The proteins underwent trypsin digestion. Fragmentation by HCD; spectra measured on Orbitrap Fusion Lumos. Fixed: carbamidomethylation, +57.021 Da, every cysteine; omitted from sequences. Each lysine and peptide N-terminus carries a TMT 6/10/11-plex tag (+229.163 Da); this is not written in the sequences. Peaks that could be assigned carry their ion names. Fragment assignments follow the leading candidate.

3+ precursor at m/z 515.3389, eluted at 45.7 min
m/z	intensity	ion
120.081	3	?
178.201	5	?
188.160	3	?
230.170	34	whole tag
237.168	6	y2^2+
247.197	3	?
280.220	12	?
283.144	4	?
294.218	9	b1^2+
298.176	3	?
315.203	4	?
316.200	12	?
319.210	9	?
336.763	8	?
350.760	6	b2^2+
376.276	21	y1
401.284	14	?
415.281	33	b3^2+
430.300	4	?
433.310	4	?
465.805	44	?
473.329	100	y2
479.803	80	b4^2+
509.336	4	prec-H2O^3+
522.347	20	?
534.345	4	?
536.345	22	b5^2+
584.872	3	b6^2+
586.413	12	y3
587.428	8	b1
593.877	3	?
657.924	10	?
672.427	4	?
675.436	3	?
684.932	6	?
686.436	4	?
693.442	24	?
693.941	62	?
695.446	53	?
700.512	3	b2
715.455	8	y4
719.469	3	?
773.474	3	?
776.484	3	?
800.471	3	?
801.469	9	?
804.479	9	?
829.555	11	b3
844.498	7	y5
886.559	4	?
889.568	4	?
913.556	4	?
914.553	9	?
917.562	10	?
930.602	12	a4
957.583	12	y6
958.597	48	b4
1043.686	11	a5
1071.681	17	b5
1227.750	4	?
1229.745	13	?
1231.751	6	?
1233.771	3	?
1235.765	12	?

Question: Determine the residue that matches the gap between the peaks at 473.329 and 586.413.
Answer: Delta = 113.084; match: leucine or isoleucine (L/I) (residue mass 113.084).

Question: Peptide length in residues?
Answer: The peptide is 7 residues long.

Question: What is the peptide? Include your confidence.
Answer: KLEEIPK (prob. 99%)

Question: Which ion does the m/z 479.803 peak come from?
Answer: The peak at m/z 479.803 belongs to b4^2+, i.e. the first 4 residues (KLEE), charge 2+.

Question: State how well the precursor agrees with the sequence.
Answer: Theory gives m/z 515.3391; the error is then -0.3 ppm.

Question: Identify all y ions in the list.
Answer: y1, y2, y3, y4, y5 and y6.